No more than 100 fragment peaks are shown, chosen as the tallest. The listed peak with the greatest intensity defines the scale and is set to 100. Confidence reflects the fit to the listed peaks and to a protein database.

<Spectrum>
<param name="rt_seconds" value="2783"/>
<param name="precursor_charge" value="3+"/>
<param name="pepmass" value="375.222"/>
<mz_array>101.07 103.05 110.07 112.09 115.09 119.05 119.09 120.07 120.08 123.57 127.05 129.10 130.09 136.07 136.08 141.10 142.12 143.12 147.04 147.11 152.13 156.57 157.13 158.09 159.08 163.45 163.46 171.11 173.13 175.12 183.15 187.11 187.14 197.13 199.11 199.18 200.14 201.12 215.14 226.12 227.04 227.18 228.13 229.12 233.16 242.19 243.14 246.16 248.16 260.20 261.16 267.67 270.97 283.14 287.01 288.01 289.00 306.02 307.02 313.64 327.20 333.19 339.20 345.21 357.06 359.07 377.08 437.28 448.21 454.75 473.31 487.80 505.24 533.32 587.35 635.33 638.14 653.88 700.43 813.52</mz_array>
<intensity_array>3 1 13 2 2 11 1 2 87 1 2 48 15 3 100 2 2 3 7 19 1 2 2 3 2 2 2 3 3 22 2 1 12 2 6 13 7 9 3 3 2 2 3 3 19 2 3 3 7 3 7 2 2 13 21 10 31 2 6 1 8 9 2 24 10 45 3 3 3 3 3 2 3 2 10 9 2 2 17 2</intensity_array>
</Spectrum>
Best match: YFLLNKPTK
Estimated probability: 99%
Other possibilities: none
Chemical formula: C55H86N12O13
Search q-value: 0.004
Protein match: N-acetyllactosaminide alpha-1,3-galactosyltransferase (GGTA1, P50127)
Residues: 326-334
Taxon: Sus scrofa
Precursor neutral mass: 1122.644 Da
Identified fragments: 136.08 [imm Y]; 120.08 [imm F]; 129.10 [y1-H2O]; 345.21 [y3]; 147.11 [y1]; 233.16 [internal-FL-CO]; 700.43 [y6]; 130.09 [y1-NH3]; 283.14 [a2]; 199.18 [internal-LL-CO]; 587.35 [y5]; 327.20 [y3-H2O]; 248.16 [y2]; 200.14 [internal-LN-CO]; 261.16 [internal-FL]; 199.11 [internal-PT]; 473.31 [y4]; 171.11 [internal-PT-CO]; 228.13 [internal-LN]; 243.14 [internal-NK]; 813.52 [y7]; 227.18 [internal-LL]

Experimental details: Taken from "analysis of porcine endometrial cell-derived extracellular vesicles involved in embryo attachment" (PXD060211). Sample from Sus scrofa domesticus. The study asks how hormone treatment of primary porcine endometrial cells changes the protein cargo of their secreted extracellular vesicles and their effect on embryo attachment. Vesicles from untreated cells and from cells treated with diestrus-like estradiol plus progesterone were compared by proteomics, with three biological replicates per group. EVs isolated from serum-free conditioned medium of primary endometrial cells; proteins separated by 12.5% SDS-PAGE, in-gel trypsin digestion; nano-RP C18 LC (100 min gradient) on Q Exactive Plus, DDA; emPAI quantification. Recorded for this sample: strain: primary endometrial cells; material: extracellular vesicles from cell culture medium; medium: DMEM without fetal bovine serum. The proteins underwent trypsin digestion.